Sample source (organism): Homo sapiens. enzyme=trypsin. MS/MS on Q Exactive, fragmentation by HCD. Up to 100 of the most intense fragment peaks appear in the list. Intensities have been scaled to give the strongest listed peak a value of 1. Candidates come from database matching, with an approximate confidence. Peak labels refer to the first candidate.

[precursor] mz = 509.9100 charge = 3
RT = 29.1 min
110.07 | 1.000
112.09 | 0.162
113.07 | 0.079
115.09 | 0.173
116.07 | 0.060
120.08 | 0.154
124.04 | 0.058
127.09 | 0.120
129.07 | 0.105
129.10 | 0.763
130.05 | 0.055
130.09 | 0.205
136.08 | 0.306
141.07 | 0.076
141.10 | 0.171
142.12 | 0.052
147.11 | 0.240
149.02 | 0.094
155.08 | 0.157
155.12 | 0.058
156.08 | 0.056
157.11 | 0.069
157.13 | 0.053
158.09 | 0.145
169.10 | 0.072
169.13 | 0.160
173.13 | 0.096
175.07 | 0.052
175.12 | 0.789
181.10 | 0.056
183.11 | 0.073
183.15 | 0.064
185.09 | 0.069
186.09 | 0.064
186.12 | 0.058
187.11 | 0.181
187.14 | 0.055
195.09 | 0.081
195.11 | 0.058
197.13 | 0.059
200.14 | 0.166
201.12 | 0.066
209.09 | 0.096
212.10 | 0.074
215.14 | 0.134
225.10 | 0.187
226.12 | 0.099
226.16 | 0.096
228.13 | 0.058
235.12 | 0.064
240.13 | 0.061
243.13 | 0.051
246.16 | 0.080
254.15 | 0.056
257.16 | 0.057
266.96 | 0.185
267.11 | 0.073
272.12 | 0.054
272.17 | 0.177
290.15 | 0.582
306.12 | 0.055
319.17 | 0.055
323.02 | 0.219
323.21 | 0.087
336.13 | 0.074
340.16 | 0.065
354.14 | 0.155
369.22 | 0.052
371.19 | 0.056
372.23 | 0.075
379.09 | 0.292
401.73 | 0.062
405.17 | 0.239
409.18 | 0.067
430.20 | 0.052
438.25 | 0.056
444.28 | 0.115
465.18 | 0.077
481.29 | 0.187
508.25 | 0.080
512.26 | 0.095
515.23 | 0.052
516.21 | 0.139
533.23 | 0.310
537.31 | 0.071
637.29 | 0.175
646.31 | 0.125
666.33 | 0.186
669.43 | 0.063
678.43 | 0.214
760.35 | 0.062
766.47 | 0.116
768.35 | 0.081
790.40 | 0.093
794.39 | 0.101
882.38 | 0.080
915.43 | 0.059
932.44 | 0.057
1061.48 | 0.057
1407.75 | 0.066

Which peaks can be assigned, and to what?
H immonium 110.07
R-NH3 immonium 112.09
y1-H2O 157.11
y1-NH3 158.09
y1 175.12
a2 215.14
b2 243.13
y2 290.15
internal-ESH-H2O 336.13
b6-H2O^2+ 340.16
internal-ESH 354.14
y3 405.17
y4-H2O 515.23
y4-NH3 516.21
y4 533.23
y5 646.31
y6 760.35
b7 768.35
b8 882.38
y8-NH3 915.43
y8 932.44
y9 1061.48

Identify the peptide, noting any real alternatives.
IESHETANLQDDR, confident, 99%

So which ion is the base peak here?
The ion observed at m/z 110.07 is H immonium. It represents the immonium ion of histidine.

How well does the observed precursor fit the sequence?
Theoretical m/z = 509.9060, thus error = +7.9 ppm.

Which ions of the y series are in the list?
y1, y2, y3, y4, y5, y6, y8 and y9.